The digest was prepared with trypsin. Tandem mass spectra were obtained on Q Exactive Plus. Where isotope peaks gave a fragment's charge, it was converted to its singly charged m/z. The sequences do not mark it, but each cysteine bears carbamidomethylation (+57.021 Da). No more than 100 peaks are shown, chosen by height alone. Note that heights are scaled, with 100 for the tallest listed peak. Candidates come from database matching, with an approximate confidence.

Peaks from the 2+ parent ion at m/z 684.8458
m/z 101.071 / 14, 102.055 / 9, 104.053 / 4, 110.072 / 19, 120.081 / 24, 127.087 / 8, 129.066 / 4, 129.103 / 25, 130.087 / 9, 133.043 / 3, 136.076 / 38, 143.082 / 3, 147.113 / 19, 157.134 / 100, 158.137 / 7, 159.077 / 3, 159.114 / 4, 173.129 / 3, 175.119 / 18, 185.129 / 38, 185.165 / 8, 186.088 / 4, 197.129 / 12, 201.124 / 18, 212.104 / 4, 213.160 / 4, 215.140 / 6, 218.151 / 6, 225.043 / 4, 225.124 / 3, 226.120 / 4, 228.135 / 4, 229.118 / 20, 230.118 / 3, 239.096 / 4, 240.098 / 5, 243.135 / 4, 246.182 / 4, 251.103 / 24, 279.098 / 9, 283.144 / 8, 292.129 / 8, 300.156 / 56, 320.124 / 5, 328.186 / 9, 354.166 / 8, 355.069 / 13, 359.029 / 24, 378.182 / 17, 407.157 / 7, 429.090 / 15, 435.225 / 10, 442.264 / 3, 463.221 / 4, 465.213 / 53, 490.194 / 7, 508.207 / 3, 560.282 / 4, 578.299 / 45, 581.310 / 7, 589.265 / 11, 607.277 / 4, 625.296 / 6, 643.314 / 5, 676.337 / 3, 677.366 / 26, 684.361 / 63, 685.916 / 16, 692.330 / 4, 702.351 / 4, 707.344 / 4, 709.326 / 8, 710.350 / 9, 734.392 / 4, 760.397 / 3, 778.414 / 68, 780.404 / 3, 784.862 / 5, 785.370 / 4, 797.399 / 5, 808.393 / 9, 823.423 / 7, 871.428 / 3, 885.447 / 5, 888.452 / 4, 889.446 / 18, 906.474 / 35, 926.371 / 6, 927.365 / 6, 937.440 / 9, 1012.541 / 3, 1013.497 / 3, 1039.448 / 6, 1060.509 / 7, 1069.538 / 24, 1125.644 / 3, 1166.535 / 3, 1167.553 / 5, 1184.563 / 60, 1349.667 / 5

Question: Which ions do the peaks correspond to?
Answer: 147.113 y(1), 218.151 y(2), 378.182 y(3), 465.213 y(4), 578.299 y(5), 677.366 y(6), 778.414 y(7), 906.474 y(8), 1069.538 y(9), 1184.563 y(10), 185.129 b(2), 300.156 b(3), 463.221 b(4), 692.330 b(6), 129.103 y(1)-H2O, 130.087 y(1)-NH3, 201.124 y(2)-NH3, 560.282 y(5)-H2O, 760.397 y(7)-H2O, 889.446 y(8)-NH3, 157.134 a(2), 435.225 a(4), 676.337 p-NH3(2+), 185.165 int VI-CO, 213.160 int VI, 229.118 int ID, 251.103 int DY-CO, 279.098 int DY, 292.129 int YQ, 407.157 int DYQ, 442.264 int QTVI, 508.207 int DYQT, 101.071 imm Q, 133.043 imm C(cam), 136.076 imm Y, 158.137 a(2) isotope

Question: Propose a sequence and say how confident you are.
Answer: AIDYQTVISCAK
Certainty: high
Lower-ranked matches: none found